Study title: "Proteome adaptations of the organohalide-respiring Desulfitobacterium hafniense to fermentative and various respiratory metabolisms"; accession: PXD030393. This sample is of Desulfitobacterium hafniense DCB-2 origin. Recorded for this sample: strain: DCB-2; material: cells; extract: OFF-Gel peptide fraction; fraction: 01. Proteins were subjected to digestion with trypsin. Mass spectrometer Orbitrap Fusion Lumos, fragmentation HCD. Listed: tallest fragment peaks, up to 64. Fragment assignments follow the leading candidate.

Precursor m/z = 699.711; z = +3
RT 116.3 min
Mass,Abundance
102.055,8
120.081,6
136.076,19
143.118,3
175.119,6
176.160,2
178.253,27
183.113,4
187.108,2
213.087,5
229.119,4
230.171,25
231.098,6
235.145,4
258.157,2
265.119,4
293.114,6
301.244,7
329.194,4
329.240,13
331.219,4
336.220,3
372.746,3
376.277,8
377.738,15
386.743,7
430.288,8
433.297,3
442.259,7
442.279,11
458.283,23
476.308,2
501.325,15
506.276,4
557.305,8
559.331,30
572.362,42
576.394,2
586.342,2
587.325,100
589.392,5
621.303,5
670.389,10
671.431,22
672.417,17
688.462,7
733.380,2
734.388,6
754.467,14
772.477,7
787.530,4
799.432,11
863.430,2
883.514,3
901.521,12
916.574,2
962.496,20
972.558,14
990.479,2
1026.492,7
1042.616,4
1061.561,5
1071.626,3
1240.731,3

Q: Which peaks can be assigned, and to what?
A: 175.119 -> y1, 506.276 -> y4, 621.303 -> y5, 734.388 -> y6, 863.430 -> y7, 1026.492 -> y8, 331.219 -> b1, 430.288 -> b2, 501.325 -> b3, 572.362 -> b4, 671.431 -> b5, 772.477 -> b6, 901.521 -> b7, 972.558 -> b8, 1071.626 -> b9, 258.157 -> y2-CH4SO, 329.194 -> y3-CH4SO, 442.279 -> y4-CH4SO, 557.305 -> y5-CH4SO, 670.389 -> y6-CH4SO, 799.432 -> y7-CH4SO, 962.496 -> y8-CH4SO, 1061.561 -> y9-CH4SO, 754.467 -> b6-H2O, 883.514 -> b7-H2O, 102.055 -> imm. E, 136.076 -> imm. Y, 230.171 -> cleaved tag

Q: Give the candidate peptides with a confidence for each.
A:
1. (tmt)-TVAAVTEAVYELDIAM(ox)R (confidence 0.99)

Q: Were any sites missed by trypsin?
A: Missed sites: 0.